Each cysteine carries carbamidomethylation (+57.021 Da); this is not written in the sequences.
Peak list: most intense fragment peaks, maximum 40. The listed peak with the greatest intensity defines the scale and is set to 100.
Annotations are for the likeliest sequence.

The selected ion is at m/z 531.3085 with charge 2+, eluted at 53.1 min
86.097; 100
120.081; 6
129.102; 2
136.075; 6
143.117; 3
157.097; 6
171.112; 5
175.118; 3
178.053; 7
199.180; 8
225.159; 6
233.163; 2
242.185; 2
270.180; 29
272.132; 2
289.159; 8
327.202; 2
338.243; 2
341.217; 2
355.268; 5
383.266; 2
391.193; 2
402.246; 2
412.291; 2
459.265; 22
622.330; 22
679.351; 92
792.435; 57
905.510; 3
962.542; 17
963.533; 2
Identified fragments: 175.12 y1; 289.16 y3; 402.25 y4; 459.27 y5; 622.33 y6; 679.35 y7; 792.44 y8; 905.51 y9; 962.54 y10; 157.10 b2; 270.18 b3; 383.27 b4; 272.13 y3-NH3; 129.10 a2; 242.19 a3; 355.27 a4; 143.12 internal GI-CO; 171.11 internal GI; 341.22 internal GILG; 86.10 imm(L/I); 136.08 imm(Y)
First choice: VGILGYGIGGR (firm, 99%)
Molecular formula: C48H80N14O13
Theoretical neutral mass: 1060.6029 Da
Precursor error: -0.5 ppm
Cleavages seen: 9 of 10
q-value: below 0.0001
Protein: Gfo/Idh/MocA family oxidoreductase (RAM_47635, A0A9R0PA01)
Species: Amycolatopsis mediterranei
Measured neutral mass: 1060.602 Da

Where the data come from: The sample under study is from Amycolatopsis mediterranei S699. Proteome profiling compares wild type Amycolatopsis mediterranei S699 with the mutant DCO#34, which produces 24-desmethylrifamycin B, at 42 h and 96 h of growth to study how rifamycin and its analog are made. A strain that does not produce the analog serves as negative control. Experimental condition: material: cells. The proteins had been digested by trypsin. Acquisition instrument: Q Exactive.